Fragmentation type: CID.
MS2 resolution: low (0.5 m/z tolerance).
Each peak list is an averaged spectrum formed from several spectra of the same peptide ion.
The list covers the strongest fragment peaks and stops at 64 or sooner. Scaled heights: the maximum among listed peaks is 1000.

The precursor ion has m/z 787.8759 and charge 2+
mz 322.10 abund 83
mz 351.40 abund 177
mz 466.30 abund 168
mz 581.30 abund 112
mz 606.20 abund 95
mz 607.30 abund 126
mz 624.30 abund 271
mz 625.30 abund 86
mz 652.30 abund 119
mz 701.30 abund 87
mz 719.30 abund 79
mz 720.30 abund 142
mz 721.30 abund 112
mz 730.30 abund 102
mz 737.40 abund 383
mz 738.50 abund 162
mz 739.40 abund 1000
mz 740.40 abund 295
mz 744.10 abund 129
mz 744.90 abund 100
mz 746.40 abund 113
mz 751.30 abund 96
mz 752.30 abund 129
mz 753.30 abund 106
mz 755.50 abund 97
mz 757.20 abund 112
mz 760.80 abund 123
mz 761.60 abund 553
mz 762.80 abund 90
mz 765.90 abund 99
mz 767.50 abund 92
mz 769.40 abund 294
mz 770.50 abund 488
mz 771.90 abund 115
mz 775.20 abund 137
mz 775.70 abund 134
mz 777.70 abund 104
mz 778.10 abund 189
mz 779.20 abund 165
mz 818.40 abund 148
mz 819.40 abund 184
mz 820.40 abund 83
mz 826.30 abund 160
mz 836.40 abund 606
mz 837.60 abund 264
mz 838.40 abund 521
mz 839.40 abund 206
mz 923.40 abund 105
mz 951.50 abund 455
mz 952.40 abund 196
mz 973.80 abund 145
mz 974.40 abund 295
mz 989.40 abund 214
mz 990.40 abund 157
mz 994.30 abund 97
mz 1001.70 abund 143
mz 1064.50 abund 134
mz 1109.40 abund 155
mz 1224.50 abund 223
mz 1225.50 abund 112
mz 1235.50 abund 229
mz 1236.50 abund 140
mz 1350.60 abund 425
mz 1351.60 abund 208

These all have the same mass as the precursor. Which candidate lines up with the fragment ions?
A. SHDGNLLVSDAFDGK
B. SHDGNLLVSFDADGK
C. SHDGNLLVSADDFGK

Answer: C
Series b and y, matched ions: 14 for A, 12 for B and 18 for C.

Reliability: 0.99
Labelled peaks: 322.10 b3-H2O, 351.40 y3, 466.30 y4, 581.30 y5, 606.20 b6-H2O, 607.30 b6-NH3, 624.30 b6, 625.30 b6 M+1, 652.30 y6, 719.30 b7-H2O, 720.30 b7-NH3, 737.40 b7, 738.50 b7 M+1, 739.40 y7, 740.40 y7 M+1, 818.40 b8-H2O, 819.40 b8-NH3, 820.40 b8-NH3 M+1, 836.40 b8, 837.60 b8 M+1, 838.40 y8, 839.40 y8 M+1, 923.40 b9, 951.50 y9, 952.40 y9 M+1, 1064.50 y10, 1109.40 b11, 1224.50 b12, 1225.50 b12 M+1, 1235.50 y12, 1236.50 y12 M+1, 1350.60 y13, 1351.60 y13 M+1